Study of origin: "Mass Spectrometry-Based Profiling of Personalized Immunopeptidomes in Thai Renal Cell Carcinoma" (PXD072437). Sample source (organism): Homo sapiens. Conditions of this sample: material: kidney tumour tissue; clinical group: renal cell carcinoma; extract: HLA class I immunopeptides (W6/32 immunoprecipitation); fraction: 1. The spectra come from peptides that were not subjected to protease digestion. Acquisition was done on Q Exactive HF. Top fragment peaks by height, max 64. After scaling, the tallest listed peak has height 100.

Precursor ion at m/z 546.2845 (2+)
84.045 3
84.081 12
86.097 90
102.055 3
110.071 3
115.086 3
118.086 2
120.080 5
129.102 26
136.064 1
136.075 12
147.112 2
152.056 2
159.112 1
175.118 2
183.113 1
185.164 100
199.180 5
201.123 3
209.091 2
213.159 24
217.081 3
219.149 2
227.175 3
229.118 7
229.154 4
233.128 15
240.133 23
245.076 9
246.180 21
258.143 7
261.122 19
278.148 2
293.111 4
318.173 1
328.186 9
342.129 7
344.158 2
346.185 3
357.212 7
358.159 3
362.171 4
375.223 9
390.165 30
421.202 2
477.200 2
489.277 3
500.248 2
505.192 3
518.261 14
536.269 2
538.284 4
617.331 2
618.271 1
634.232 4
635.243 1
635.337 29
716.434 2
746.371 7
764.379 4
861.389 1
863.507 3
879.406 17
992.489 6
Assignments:
118.086 y(1)
246.180 y(2)
375.223 y(3)
538.284 y(4)
635.337 y(5)
318.173 y(5)^2+
764.379 y(6)
879.406 y(7)
992.489 y(8)
213.159 b(2)
328.186 b(3)
229.154 y(2)-17
357.212 y(3)-18
617.331 y(5)-18
746.371 y(6)-18
861.389 y(7)-18
536.269 b(5)-18
185.164 a(2)
201.123 int(LD-28)
217.081 int(DE-28)
229.118 int(LD)
233.128 int(PY-28)
240.133 int(EK-18)
245.076 int(DE)
258.143 int(EK)
261.122 int(PY)
293.111 int(YE)
342.129 int(DEP)
358.159 int(LDE)
390.165 int(EPY)
505.192 int(DEPY)
518.261 int(PYEK)
84.045 E-18 immonium
84.081 K-17 immonium
86.097 L/I immonium
102.055 E immonium
136.075 Y immonium
Sequences that fit:
1. VLDEPYEKV - 0.99
Mods: none
Chemical formula: C50H78N10O17
Error: -0.2 ppm
Explained intensity: 85%
Bond coverage: 8 of 8
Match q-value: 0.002
Neutral mass: 1090.554 Da